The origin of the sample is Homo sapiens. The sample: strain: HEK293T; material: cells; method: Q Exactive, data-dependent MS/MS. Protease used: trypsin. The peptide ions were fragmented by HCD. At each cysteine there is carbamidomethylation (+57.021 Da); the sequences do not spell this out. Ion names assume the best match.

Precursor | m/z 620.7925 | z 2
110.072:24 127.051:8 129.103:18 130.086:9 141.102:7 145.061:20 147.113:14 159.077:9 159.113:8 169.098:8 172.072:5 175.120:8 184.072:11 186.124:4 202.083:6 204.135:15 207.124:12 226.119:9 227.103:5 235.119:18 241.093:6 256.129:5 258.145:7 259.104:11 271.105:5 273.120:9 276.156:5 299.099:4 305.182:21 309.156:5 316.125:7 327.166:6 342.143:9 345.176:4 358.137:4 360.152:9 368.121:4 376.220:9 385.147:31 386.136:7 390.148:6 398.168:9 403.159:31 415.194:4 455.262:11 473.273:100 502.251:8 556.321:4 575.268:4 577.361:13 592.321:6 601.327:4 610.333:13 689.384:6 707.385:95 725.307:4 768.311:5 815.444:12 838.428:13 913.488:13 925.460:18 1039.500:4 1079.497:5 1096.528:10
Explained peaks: {"147.113": "y1", "204.135": "y2", "305.182": "y3", "376.220": "y4", "473.273": "y5", "610.333": "y6", "707.385": "y7", "838.428": "y8", "925.460": "y9", "1039.500": "y10", "1096.528": "y11", "145.061": "b1", "202.083": "b2", "316.125": "b3", "403.159": "b4", "768.311": "b7", "129.103": "y1-H2O", "130.086": "y1-NH3", "186.124": "y2-H2O", "455.262": "y5-H2O", "592.321": "y6-H2O", "1079.497": "y11-NH3", "184.072": "b2-H2O", "299.099": "b3-NH3", "385.147": "b4-H2O", "386.136": "b4-NH3", "141.102": "internal-PA-CO", "159.077": "internal-TG", "169.098": "internal-PA", "172.072": "internal-GN", "207.124": "internal-PH-CO", "235.119": "internal-PH", "241.093": "internal-GNS-H2O", "259.104": "internal-GNS", "327.166": "internal-PATG", "390.148": "internal-GNSM", "110.072": "imm. H"}
Best hit: [Carbamyl]-TGNSMPHPATGK
Confidence: very high
Mods: carbamylation on the N-terminus
Theoretical neutral mass: 1239.5666 Da
Bond coverage: 11 of 11
From protein: Treacle protein (TCOF1, Q13428)
Position in protein: 135-146
Organism: Homo sapiens
Measured neutral mass: 1239.570 Da
Order not fixed by the main ion series: none